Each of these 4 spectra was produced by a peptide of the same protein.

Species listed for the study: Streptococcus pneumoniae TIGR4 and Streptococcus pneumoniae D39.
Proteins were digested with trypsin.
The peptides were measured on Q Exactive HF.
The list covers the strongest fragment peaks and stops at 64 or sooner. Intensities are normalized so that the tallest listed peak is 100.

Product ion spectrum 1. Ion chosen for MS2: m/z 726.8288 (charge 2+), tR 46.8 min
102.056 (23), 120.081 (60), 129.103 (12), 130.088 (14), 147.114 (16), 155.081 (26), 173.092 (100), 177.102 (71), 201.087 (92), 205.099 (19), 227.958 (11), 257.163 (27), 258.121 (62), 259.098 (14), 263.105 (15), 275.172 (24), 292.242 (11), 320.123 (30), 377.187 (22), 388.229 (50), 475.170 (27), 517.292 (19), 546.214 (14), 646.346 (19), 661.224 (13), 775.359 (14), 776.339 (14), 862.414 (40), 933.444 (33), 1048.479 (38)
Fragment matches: y1 147.114, y2 275.172, y4 517.292, y5 646.346, y7 862.414, y8 933.444, y9 1048.479, b2 201.087, y1-H2O 129.103, y1-NH3 130.088, y2-H2O 257.163, a2 173.092, internal GF-CO 177.102, internal GF 205.099, internal GFD 320.123, internal SEEE 475.170, immonium E 102.056, immonium F 120.081
Leading candidate: AEGFDASEEEIQK 99%

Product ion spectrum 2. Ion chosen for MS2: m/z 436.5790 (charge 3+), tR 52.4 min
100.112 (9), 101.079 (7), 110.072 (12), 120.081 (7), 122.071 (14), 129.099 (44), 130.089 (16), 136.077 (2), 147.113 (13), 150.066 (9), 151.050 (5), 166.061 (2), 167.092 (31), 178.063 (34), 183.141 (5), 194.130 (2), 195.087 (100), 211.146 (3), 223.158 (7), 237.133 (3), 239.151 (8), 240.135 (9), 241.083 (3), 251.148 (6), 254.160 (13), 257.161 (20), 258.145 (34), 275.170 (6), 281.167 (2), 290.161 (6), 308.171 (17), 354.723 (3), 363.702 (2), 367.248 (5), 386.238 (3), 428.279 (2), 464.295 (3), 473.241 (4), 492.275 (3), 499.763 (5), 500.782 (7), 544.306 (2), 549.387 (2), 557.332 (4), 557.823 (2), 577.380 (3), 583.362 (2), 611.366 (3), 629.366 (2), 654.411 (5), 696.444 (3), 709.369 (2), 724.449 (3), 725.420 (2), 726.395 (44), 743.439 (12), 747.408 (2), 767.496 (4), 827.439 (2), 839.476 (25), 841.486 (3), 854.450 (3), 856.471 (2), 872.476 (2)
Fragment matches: y1 147.113, y2 275.170, y6 747.408, y8^2 500.782, y9^2 557.332, b2 195.087, b3 308.171, b5^2 281.167, b7^2 386.238, y2-H2O 257.161, y2-NH3 258.145, y8-NH3^2 492.275, b3-H2O 290.161, b5-NH3 544.306, a2 167.092, internal LP 211.146, internal PR 254.160, internal LPR 367.248, internal LPRP 464.295, internal PIFD 473.241, internal PRPIF 611.366, internal PRPIFD 726.395, immonium H 110.072, immonium F 120.081
Leading candidate: GHLPRPIFDQK 99%

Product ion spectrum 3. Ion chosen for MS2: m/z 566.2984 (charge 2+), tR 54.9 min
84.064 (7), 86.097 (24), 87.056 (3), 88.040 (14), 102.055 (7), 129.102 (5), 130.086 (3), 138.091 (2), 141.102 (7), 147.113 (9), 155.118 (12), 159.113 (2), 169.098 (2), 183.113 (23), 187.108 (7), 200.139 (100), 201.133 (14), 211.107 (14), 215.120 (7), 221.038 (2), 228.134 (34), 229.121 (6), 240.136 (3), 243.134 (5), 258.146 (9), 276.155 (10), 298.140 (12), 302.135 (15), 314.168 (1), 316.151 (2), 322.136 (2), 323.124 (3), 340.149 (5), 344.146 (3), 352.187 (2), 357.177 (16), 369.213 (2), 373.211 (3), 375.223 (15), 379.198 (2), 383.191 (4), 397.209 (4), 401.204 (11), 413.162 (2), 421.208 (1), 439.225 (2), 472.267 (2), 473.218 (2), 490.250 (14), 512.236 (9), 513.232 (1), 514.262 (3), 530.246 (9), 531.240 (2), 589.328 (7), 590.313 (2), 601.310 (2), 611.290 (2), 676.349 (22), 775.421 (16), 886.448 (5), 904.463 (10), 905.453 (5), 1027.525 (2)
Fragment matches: y1 147.113, y2 276.155, y3 375.223, y4 490.250, y6 676.349, y7 775.421, y8 904.463, b2 228.134, b3 357.177, y1-H2O 129.102, y1-NH3 130.086, y2-H2O 258.146, y8-H2O 886.448, b2-NH3 211.107, b3-NH3 340.149, a1 87.056, a2 200.139, internal VS-CO 159.113, internal VS-H2O 169.098, internal VS 187.108, internal LE 243.134, internal EVS-H2O 298.140, internal SVD 302.135, internal VDV 314.168, internal EVS 316.151, internal DVE 344.146, internal VSVD 401.204, immonium L/I 86.097, immonium D 88.040, immonium E 102.055
Leading candidate: NLEVSVDVEK 99%

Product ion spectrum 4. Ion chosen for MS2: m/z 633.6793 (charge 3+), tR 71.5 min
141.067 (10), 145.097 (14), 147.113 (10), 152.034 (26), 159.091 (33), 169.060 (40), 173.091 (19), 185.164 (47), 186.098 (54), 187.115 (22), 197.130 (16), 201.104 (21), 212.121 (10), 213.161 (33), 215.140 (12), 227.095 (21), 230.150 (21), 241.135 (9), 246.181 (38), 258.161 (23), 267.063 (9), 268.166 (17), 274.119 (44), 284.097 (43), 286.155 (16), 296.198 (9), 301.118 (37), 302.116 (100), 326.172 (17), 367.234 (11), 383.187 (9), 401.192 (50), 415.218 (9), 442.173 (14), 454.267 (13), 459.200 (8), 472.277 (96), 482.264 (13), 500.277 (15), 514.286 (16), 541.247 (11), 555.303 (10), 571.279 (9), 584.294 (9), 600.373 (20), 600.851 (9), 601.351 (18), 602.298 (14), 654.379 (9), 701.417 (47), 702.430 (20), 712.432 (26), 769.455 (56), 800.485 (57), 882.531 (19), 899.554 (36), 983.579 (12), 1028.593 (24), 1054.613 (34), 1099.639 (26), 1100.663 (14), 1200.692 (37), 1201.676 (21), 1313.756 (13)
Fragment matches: y1 147.113, y2 246.181, y4 472.277, y5 600.373, y6 701.417, y7 800.485, y8 899.554, y9 1028.593, y10 1099.639, y11 1200.692, y11^2 600.851, y12 1313.756, b3 301.118, y4-H2O 454.267, y8-NH3 882.531, b2-NH3 169.060, internal PEV 326.172, internal ITAE 415.218, immonium W 159.091
Leading candidate: GQDWVITAEVVTKPEVK 99%

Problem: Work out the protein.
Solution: Trigger factor (tig, Q04M73, Streptococcus pneumoniae).

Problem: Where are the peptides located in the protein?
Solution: GHLPRPIFDQK (47-57), GQDWVITAEVVTKPEVK (101-117), NLEVSVDVEK (123-132), AEGFDASEEEIQK (370-382).

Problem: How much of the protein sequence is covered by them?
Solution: They cover 12% of the protein, 51 of its 427 residues.